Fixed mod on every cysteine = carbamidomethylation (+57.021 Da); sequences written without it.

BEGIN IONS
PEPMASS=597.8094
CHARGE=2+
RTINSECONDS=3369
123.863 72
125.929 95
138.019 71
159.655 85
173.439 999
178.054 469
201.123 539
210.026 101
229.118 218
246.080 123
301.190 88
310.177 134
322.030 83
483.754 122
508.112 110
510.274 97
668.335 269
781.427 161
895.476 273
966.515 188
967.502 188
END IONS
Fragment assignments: 201.12 [a2] | 229.12 [b2] | 301.19 [y3] | 483.75 [y9++] | 668.34 [y6] | 781.43 [y7] | 895.48 [y8] | 966.52 [y9]
Possible sequences:
* DLANLTHEGPK, very strong, 99%
Mods: none; Error: +0.2 ppm; Bond coverage: 5 of 10; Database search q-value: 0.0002; Source protein: Dynein axonemal heavy chain 17 (Dnah17, Q69Z23); Location: 2173-2183; Observed mass: 1193.604 Da; Residues the ladder does not order: D1-L2, T6-E8, G9-K11

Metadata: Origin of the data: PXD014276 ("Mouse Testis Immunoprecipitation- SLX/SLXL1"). Sample from Mus musculus. Experimental condition: material: testis lysate; treatment: SLX/SLXL1 antibody immunoprecipitation. The digest was prepared with trypsin. MS/MS fragmentation: HCD.